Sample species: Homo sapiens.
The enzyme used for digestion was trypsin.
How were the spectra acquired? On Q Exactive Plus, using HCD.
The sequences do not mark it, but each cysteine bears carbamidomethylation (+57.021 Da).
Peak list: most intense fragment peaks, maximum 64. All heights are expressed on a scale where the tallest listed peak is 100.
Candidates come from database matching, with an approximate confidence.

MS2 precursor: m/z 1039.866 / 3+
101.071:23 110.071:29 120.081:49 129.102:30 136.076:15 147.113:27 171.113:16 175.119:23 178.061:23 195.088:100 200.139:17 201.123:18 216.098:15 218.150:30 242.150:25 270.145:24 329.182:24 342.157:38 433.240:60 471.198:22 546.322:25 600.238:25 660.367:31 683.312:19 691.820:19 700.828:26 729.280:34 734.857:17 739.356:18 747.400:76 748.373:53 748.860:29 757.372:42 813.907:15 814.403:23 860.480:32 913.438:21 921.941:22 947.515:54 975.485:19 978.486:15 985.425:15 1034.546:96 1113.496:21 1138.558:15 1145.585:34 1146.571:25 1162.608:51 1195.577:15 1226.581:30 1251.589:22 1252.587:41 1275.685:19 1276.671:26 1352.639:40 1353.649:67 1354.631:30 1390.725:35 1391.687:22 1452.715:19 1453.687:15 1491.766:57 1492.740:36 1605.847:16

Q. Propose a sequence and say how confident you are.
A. GHFEEEKQQLSSLITDLQSSISNLSQAK
Confidence in the match: very high

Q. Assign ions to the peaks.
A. y(1) = 147.113; y(2) = 218.150; y(4) = 433.240; y(5) = 546.322; y(6) = 660.367; y(7) = 747.400; y(8) = 860.480; y(9) = 947.515; y(10) = 1034.546; y(11) = 1162.608; y(12) = 1275.685; y(13) = 1390.725; y(14) = 1491.766; b(2) = 195.088; b(3) = 342.157; b(4) = 471.198; b(5) = 600.238; b(6) = 729.280; b(8) = 985.425; b(9) = 1113.496; b(10) = 1226.581; b(12) 2+ = 700.828; b(13) 2+ = 757.372; b(14) 2+ = 813.907; b(16) 2+ = 921.941; b(17) 2+ = 978.486; y(1)-H2O = 129.102; y(2)-H2O = 200.139; y(2)-NH3 = 201.123; y(3)-NH3 = 329.182; y(11)-NH3 = 1145.585; b(12)-H2O 2+ = 691.820; b(13)-H2O 2+ = 748.373; b(13)-NH3 2+ = 748.860; b(16)-NH3 2+ = 913.438; internal QS = 216.098; internal QL = 242.150; immonium Q = 101.071; immonium H = 110.071; immonium F = 120.081; b(14) 2+ M+1 = 814.403

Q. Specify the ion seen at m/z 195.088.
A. m/z 195.088 = b(2); the first 2 residues (GH), charge 1+.

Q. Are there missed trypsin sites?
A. 1 missed, following K7.

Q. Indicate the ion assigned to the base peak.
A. The signal at m/z 195.088 corresponds to b(2), namely the first 2 residues (GH), charge 1+.

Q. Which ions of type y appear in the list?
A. y1, y2, y4, y5, y6, y7, y8, y9, y10, y11, y12, y13 and y14.